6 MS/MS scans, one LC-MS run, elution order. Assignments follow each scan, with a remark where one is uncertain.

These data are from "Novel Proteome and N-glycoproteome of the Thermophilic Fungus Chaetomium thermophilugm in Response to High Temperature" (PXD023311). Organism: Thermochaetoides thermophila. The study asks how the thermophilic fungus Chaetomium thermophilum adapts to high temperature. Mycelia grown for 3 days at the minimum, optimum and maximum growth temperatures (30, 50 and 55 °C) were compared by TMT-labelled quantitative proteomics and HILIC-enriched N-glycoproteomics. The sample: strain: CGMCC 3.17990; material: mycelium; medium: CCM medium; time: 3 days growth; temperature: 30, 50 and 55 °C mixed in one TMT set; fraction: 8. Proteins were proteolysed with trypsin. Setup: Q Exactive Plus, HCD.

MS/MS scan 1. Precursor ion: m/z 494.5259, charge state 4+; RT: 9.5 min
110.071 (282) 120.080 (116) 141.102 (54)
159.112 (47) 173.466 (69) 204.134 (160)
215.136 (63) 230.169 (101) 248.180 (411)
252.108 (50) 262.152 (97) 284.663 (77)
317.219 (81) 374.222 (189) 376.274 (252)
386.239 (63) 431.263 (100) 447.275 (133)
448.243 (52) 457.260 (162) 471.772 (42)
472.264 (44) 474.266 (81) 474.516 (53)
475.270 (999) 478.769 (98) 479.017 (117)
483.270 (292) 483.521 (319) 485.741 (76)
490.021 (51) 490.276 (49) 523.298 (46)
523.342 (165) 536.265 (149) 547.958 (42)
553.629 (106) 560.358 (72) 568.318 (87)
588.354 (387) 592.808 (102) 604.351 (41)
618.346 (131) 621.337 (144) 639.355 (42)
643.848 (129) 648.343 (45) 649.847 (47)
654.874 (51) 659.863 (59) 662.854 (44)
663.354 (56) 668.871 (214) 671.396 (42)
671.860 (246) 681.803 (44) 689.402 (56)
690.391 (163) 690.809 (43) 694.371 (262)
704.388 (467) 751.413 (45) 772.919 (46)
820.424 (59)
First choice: (+229.16)-SGTLTTSETAH(+57.02)NLK(+229.16)
Confidence in the match: long shot
Competing matches: (+229.16)-SGTLTTSE(+57.02)TAHNLK(+229.16) [long shot]
Localization is not certain.
Annotated peaks for the leading candidate:
110.071 (282)(H immonium) 120.080 (116)(none) 141.102 (54)(none)
159.112 (47)(none) 173.466 (69)(none) 204.134 (160)(none)
215.136 (63)(none) 230.169 (101)(whole tag) 248.180 (411)(none)
252.108 (50)(none) 262.152 (97)(none) 284.663 (77)(none)
317.219 (81)(none) 374.222 (189)(b2+) 376.274 (252)(y1+)
386.239 (63)(none) 431.263 (100)(none) 447.275 (133)(a3+)
448.243 (52)(none) 457.260 (162)(b3-H2O+) 471.772 (42)(none)
472.264 (44)(none) 474.266 (81)(none) 474.516 (53)(none)
475.270 (999)(b3+) 478.769 (98)(none) 479.017 (117)(none)
483.270 (292)(none) 483.521 (319)(none) 485.741 (76)(none)
490.021 (51)(precursor-H2O++++) 490.276 (49)(precursor-H2O++++ 13C) 523.298 (46)(none)
523.342 (165)(none) 536.265 (149)(none) 547.958 (42)(none)
553.629 (106)(y13+++) 560.358 (72)(a4+) 568.318 (87)(none)
588.354 (387)(b4+) 592.808 (102)(none) 604.351 (41)(none)
618.346 (131)(none) 621.337 (144)(none) 639.355 (42)(none)
643.848 (129)(y9++) 648.343 (45)(none) 649.847 (47)(none)
654.874 (51)(none) 659.863 (59)(none) 662.854 (44)(none)
663.354 (56)(none) 668.871 (214)(none) 671.396 (42)(b5-H2O+)
671.860 (246)(none) 681.803 (44)(none) 689.402 (56)(b5+)
690.391 (163)(none) 690.809 (43)(none) 694.371 (262)(y10++)
704.388 (467)(none) 751.413 (45)(none) 772.919 (46)(none)
820.424 (59)(none)

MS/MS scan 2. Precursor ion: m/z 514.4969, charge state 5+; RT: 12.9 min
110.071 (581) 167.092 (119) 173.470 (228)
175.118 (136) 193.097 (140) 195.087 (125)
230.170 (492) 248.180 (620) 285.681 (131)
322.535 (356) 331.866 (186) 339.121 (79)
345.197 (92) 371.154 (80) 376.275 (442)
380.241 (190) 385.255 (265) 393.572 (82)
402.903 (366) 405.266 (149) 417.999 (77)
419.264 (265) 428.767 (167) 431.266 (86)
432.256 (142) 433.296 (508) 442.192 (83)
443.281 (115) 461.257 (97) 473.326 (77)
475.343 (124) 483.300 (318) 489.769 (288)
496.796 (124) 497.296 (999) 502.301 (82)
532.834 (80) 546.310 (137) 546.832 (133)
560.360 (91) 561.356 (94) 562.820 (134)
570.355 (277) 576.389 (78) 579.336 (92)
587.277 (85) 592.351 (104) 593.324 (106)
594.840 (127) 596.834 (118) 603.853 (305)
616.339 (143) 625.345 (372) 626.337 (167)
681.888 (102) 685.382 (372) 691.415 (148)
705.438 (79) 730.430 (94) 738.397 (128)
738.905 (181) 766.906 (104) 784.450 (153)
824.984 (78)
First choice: (+229.16)-D(+57.02)K(+229.16)PHVNIGTIGHVDHGK(+229.16)
Confidence in the match: toss-up
Competing matches: (+229.16)-DK(+229.16)PH(+57.02)VNIGTIGHVDHGK(+229.16) [long shot]
Localization is not certain.
Annotated peaks for the leading candidate:
110.071 (581)(H immonium) 167.092 (119)(GH-CO internal) 173.470 (228)(none)
175.118 (136)(none) 193.097 (140)(none) 195.087 (125)(GH internal)
230.170 (492)(whole tag) 248.180 (620)(none) 285.681 (131)(y3++)
322.535 (356)(none) 331.866 (186)(b4+++) 339.121 (79)(none)
345.197 (92)(none) 371.154 (80)(none) 376.275 (442)(y1+)
380.241 (190)(b2++) 385.255 (265)(none) 393.572 (82)(none)
402.903 (366)(b6+++) 405.266 (149)(none) 417.999 (77)(none)
419.264 (265)(none) 428.767 (167)(b3++) 431.266 (86)(none)
432.256 (142)(none) 433.296 (508)(y2+) 442.192 (83)(none)
443.281 (115)(none) 461.257 (97)(y6++) 473.326 (77)(none)
475.343 (124)(none) 483.300 (318)(none) 489.769 (288)(y7++)
496.796 (124)(none) 497.296 (999)(b4++) 502.301 (82)(none)
532.834 (80)(none) 546.310 (137)(y8++) 546.832 (133)(b5++)
560.360 (91)(none) 561.356 (94)(none) 562.820 (134)(none)
570.355 (277)(y3+) 576.389 (78)(none) 579.336 (92)(none)
587.277 (85)(none) 592.351 (104)(none) 593.324 (106)(none)
594.840 (127)(b6-H2O++) 596.834 (118)(y9++) 603.853 (305)(b6++)
616.339 (143)(y10-H2O++) 625.345 (372)(y10++) 626.337 (167)(none)
681.888 (102)(y11++) 685.382 (372)(y4+) 691.415 (148)(none)
705.438 (79)(none) 730.430 (94)(b9-H2O++) 738.397 (128)(none)
738.905 (181)(y12++) 766.906 (104)(none) 784.450 (153)(y5+)
824.984 (78)(none)

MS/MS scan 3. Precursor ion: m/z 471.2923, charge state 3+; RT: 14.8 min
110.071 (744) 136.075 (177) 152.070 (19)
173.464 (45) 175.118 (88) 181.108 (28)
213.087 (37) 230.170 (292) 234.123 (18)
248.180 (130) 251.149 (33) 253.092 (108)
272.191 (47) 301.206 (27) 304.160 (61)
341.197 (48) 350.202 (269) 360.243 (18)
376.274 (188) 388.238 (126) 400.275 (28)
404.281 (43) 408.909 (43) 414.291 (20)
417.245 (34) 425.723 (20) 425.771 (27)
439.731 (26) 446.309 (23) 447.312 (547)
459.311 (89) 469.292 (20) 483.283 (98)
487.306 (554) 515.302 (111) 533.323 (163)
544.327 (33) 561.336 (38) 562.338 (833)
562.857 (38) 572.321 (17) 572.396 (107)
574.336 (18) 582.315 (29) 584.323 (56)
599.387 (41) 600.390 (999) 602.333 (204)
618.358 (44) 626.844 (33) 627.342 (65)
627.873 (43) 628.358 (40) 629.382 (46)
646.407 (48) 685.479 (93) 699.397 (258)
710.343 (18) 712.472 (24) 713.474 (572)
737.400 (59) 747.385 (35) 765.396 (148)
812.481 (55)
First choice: (+229.16)-GTVLLHN(+0.98)AK(+229.16)
Confidence in the match: near certain
Annotated peaks:
110.071 (744)(H immonium) 136.075 (177)(none) 152.070 (19)(none)
173.464 (45)(none) 175.118 (88)(none) 181.108 (28)(none)
213.087 (37)(none) 230.170 (292)(whole tag) 234.123 (18)(none)
248.180 (130)(none) 251.149 (33)(LH internal) 253.092 (108)(HN(+0.98) internal)
272.191 (47)(none) 301.206 (27)(none) 304.160 (61)(none)
341.197 (48)(none) 350.202 (269)(y4++) 360.243 (18)(a2+)
376.274 (188)(y1+) 388.238 (126)(b2+) 400.275 (28)(none)
404.281 (43)(none) 408.909 (43)(none) 414.291 (20)(none)
417.245 (34)(none) 425.723 (20)(none) 425.771 (27)(b6++)
439.731 (26)(none) 446.309 (23)(none) 447.312 (547)(y2+)
459.311 (89)(a3+) 469.292 (20)(b3-H2O+) 483.283 (98)(b7++)
487.306 (554)(b3+) 515.302 (111)(none) 533.323 (163)(none)
544.327 (33)(y3-H2O+) 561.336 (38)(none) 562.338 (833)(y3+)
562.857 (38)(none) 572.321 (17)(none) 572.396 (107)(a4+)
574.336 (18)(none) 582.315 (29)(none) 584.323 (56)(none)
599.387 (41)(none) 600.390 (999)(b4+) 602.333 (204)(none)
618.358 (44)(none) 626.844 (33)(none) 627.342 (65)(none)
627.873 (43)(none) 628.358 (40)(none) 629.382 (46)(none)
646.407 (48)(none) 685.479 (93)(a5+) 699.397 (258)(y4+)
710.343 (18)(none) 712.472 (24)(none) 713.474 (572)(b5+)
737.400 (59)(none) 747.385 (35)(none) 765.396 (148)(none)
812.481 (55)(y5+)

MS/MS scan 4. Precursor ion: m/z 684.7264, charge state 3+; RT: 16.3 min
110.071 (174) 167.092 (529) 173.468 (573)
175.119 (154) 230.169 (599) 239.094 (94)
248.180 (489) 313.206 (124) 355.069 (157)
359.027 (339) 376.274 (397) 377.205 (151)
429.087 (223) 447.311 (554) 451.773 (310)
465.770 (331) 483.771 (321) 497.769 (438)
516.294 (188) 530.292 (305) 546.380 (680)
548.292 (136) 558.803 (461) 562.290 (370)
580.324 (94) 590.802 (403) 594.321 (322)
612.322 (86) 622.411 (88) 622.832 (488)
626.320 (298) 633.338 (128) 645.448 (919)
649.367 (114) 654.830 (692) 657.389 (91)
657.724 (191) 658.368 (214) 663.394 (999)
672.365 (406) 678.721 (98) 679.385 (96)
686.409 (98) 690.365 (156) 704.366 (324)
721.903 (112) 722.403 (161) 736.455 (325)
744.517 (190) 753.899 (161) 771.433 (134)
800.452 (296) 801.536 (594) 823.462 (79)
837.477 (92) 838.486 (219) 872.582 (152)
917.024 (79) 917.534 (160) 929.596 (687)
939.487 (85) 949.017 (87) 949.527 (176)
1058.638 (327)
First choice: (+229.16)-M(+15.99)PLVGGH(+57.02)EGAGVVVAK(+229.16)
Confidence in the match: likely
Annotated peaks:
110.071 (174)(H immonium) 167.092 (529)(none) 173.468 (573)(none)
175.119 (154)(none) 230.169 (599)(whole tag) 239.094 (94)(none)
248.180 (489)(none) 313.206 (124)(none) 355.069 (157)(none)
359.027 (339)(none) 376.274 (397)(y1+) 377.205 (151)(b1+)
429.087 (223)(none) 447.311 (554)(y2+) 451.773 (310)(none)
465.770 (331)(none) 483.771 (321)(none) 497.769 (438)(b7++)
516.294 (188)(none) 530.292 (305)(none) 546.380 (680)(y3+)
548.292 (136)(none) 558.803 (461)(none) 562.290 (370)(b8++)
580.324 (94)(none) 590.802 (403)(b9++) 594.321 (322)(none)
612.322 (86)(none) 622.411 (88)(b4-CH4SO+) 622.832 (488)(none)
626.320 (298)(b10++) 633.338 (128)(none) 645.448 (919)(y4+)
649.367 (114)(none) 654.830 (692)(b11++) 657.389 (91)(none)
657.724 (191)(none) 658.368 (214)(none) 663.394 (999)(precursor-CH4SO+++)
672.365 (406)(none) 678.721 (98)(precursor-H2O+++) 679.385 (96)(none)
686.409 (98)(b4+) 690.365 (156)(none) 704.366 (324)(b12++)
721.903 (112)(none) 722.403 (161)(none) 736.455 (325)(b6-CH4SO+)
744.517 (190)(y5+) 753.899 (161)(b13++) 771.433 (134)(none)
800.452 (296)(b6+) 801.536 (594)(y6+) 823.462 (79)(none)
837.477 (92)(none) 838.486 (219)(y15++) 872.582 (152)(y7+)
917.024 (79)(none) 917.534 (160)(none) 929.596 (687)(y8+)
939.487 (85)(none) 949.017 (87)(none) 949.527 (176)(none)
1058.638 (327)(y9+)

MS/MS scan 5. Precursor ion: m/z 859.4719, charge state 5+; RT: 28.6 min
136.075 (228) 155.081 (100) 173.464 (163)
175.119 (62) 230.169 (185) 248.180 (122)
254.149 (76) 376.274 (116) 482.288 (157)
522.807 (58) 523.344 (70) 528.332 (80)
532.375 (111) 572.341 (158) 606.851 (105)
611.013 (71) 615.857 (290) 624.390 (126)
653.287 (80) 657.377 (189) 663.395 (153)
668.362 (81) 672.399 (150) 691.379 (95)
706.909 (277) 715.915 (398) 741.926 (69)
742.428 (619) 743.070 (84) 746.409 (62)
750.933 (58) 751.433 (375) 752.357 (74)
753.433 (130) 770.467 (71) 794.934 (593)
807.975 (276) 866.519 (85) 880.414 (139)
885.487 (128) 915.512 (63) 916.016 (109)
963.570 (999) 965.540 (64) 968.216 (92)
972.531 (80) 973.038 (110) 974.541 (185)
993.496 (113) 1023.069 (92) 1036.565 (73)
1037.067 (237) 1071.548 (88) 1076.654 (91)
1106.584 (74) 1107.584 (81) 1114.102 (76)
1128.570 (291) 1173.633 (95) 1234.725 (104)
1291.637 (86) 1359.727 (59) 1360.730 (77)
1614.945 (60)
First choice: (+229.16)-GQLELDADGYVVTK(+229.16)PGTTLTSVPGVFAAGDVQDK(+229.16)R via the M+1 peak
Confidence in the match: very likely
Annotated peaks:
136.075 (228)(Y immonium) 155.081 (100)(none) 173.464 (163)(none)
175.119 (62)(y1+) 230.169 (185)(whole tag) 248.180 (122)(none)
254.149 (76)(VPG internal) 376.274 (116)(none) 482.288 (157)(none)
522.807 (58)(none) 523.344 (70)(none) 528.332 (80)(b3+)
532.375 (111)(y2+) 572.341 (158)(none) 606.851 (105)(none)
611.013 (71)(none) 615.857 (290)(none) 624.390 (126)(none)
653.287 (80)(none) 657.377 (189)(b4+) 663.395 (153)(none)
668.362 (81)(y10++) 672.399 (150)(none) 691.379 (95)(none)
706.909 (277)(none) 715.915 (398)(none) 741.926 (69)(none)
742.428 (619)(none) 743.070 (84)(none) 746.409 (62)(y12++)
750.933 (58)(none) 751.433 (375)(none) 752.357 (74)(none)
753.433 (130)(b5-NH3+) 770.467 (71)(none) 794.934 (593)(y13++)
807.975 (276)(none) 866.519 (85)(none) 880.414 (139)(none)
885.487 (128)(b6+) 915.512 (63)(none) 916.016 (109)(none)
963.570 (999)(none) 965.540 (64)(b14-H2O++) 968.216 (92)(y24+++)
972.531 (80)(y6-NH3+) 973.038 (110)(none) 974.541 (185)(b14++)
993.496 (113)(none) 1023.069 (92)(b15++) 1036.565 (73)(y18-H2O++)
1037.067 (237)(y18-NH3++) 1071.548 (88)(b8+) 1076.654 (91)(none)
1106.584 (74)(none) 1107.584 (81)(none) 1114.102 (76)(none)
1128.570 (291)(b9+) 1173.633 (95)(none) 1234.725 (104)(none)
1291.637 (86)(b10+) 1359.727 (59)(none) 1360.730 (77)(none)
1614.945 (60)(none)

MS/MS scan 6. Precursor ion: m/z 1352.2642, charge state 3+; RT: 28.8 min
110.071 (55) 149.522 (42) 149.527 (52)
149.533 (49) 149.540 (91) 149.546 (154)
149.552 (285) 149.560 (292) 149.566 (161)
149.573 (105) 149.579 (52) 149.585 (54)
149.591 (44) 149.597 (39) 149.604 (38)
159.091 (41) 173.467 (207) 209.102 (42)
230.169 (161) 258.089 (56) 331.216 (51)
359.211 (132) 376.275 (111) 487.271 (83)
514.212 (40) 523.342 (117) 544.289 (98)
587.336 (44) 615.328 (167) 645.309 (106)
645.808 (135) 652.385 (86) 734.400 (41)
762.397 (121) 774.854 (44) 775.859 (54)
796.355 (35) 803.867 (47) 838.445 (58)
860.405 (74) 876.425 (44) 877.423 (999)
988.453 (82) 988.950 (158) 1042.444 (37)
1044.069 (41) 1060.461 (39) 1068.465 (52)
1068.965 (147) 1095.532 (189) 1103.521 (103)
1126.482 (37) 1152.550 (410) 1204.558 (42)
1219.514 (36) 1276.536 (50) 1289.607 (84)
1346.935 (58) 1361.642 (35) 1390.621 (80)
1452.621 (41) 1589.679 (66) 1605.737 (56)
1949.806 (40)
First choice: (+229.16)-EQGAFDPETGEIN(+0.98)WDC(+57.02)PC(+57.02)LGGMAHGPC(+57.02)GEEFK(+229.16)
Confidence in the match: likely
Competing matches: (+229.16)-EQGAFDPETGEINWDC(+57.02)PC(+57.02)LGGMAHGPC(+57.02)GEEFK(+229.16) via the M+1 peak [long shot]
Deamidation and a 13C precursor both add about 1 Da.
Annotated peaks for the leading candidate:
110.071 (55)(H immonium) 149.522 (42)(none) 149.527 (52)(none)
149.533 (49)(none) 149.540 (91)(none) 149.546 (154)(none)
149.552 (285)(none) 149.560 (292)(none) 149.566 (161)(none)
149.573 (105)(none) 149.579 (52)(none) 149.585 (54)(none)
149.591 (44)(none) 149.597 (39)(none) 149.604 (38)(none)
159.091 (41)(W immonium) 173.467 (207)(none) 209.102 (42)(AH internal)
230.169 (161)(whole tag) 258.089 (56)(C(+57.02)P internal) 331.216 (51)(a1+)
359.211 (132)(b1+) 376.275 (111)(y1+) 487.271 (83)(b2+)
514.212 (40)(PETGE internal) 523.342 (117)(y2+) 544.289 (98)(b3+)
587.336 (44)(a4+) 615.328 (167)(b4+) 645.309 (106)(y9++)
645.808 (135)(y9++ 13C) 652.385 (86)(y3+) 734.400 (41)(a5+)
762.397 (121)(b5+) 774.854 (44)(y12++) 775.859 (54)(none)
796.355 (35)(none) 803.867 (47)(none) 838.445 (58)(y5+)
860.405 (74)(none) 876.425 (44)(none) 877.423 (999)(b6+)
988.453 (82)(y16++) 988.950 (158)(y16++ 13C) 1042.444 (37)(none)
1044.069 (41)(none) 1060.461 (39)(none) 1068.465 (52)(y17++)
1068.965 (147)(none) 1095.532 (189)(y7+) 1103.521 (103)(b8+)
1126.482 (37)(none) 1152.550 (410)(y8+) 1204.558 (42)(b9+)
1219.514 (36)(none) 1276.536 (50)(y20++) 1289.607 (84)(y9+)
1346.935 (58)(none) 1361.642 (35)(none) 1390.621 (80)(b11+)
1452.621 (41)(none) 1589.679 (66)(y26++) 1605.737 (56)(y13+)
1949.806 (40)(none)